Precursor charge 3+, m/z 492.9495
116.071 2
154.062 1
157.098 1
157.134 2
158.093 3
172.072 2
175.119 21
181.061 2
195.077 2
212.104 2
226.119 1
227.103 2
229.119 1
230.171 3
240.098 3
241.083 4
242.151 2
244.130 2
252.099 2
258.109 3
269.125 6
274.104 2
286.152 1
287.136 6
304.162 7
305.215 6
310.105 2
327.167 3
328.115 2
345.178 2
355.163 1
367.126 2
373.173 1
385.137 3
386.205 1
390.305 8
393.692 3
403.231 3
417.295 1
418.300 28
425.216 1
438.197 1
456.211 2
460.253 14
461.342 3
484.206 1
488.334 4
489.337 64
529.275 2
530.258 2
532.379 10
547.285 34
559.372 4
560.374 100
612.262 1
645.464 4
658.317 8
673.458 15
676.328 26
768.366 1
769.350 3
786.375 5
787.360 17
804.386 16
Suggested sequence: [TMTpro]-LAAIQESGVER (prob. 0.99)
PTMs: a TMTpro tag on the N-terminus
Elemental formula: C57[13C]7H110N16[15N]2O21
Calculated monoisotopic mass: 1475.8268 Da
Bond coverage: 10 of 10
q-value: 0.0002
Protein match: Proteasome subunit beta type-6 (Psmb6, Q60692)
Position in protein: 209-219
Neutral mass: 1475.827 Da
Order not fixed by the main ion series: none
Annotated peaks: 157.098 int GV, 158.093 y1-NH3, 175.119 y1, 226.119 int SGV-H2O, 229.119 int VE, 240.098 int QE-H2O, 242.151 int IQ, 244.130 int SGV, 258.109 int QE, 274.104 int ESG, 286.152 y2-H2O, 287.136 y2-NH3, 304.162 y2, 305.215 cleaved tag, 373.173 int ESGV, 386.205 y3-NH3, 390.305 a1, 393.692 y7-H2O 2+, 403.231 y3, 418.300 b1, 460.253 y4, 461.342 a2, 489.337 b2, 529.275 y5-H2O, 530.258 y5-NH3, 532.379 a3, 547.285 y5, 560.374 b3, 645.464 a4, 658.317 y6-H2O, 673.458 b4, 676.328 y6, 786.375 y7-H2O, 787.360 y7-NH3, 804.386 y7

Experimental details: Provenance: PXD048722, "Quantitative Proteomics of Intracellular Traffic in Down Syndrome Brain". organism=Mus musculus. Sample conditions: strain: Ts65Dn x B6C3F1 offspring; material: cerebral cortex synaptic fraction; extract: Triton-insoluble synaptic fraction. Proteins were digested with trypsin. The spectra were recorded on Orbitrap Fusion.